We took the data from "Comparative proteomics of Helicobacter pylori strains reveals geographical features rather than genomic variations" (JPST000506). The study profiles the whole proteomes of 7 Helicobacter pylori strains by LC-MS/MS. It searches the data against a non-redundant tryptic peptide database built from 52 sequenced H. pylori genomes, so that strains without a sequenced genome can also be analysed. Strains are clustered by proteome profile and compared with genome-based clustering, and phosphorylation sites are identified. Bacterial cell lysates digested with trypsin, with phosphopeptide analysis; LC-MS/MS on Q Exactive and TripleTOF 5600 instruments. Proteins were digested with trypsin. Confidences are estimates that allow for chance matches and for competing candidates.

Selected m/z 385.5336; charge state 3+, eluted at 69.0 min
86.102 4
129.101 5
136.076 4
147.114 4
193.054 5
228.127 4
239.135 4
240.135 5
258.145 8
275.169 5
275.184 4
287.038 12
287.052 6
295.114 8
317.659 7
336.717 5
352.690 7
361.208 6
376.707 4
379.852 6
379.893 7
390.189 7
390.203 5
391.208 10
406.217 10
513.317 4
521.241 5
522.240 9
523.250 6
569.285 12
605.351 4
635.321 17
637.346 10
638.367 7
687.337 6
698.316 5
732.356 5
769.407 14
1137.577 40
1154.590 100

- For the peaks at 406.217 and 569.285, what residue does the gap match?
  A difference of 163.068 is observed; it matches tyrosine (Y), residue mass 163.063.

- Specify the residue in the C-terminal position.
  Lysine, i.e. K.

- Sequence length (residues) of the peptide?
  Peptide length = 9 residues.

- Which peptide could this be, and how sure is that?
  KKAEEYMQK, probability 99%

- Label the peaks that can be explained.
  p at 1154.59, y4 at 569.29, y3 at 406.22, y2-NH3 at 258.15, p-NH3³⁺ at 379.85, b2²⁺ at 129.10, y2 at 275.17, y5 at 698.32, b6-NH3 at 732.36, Y immonium at 136.08, y1 at 147.11

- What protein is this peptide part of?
  beta-lactamase (hp1117, A5JGJ1, Helicobacter pylori), residues 232 to 240; it is shared, with other genes numbering 19.

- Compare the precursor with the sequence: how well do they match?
  Referenced to the computed m/z of 385.5340, the error is -1.0 ppm.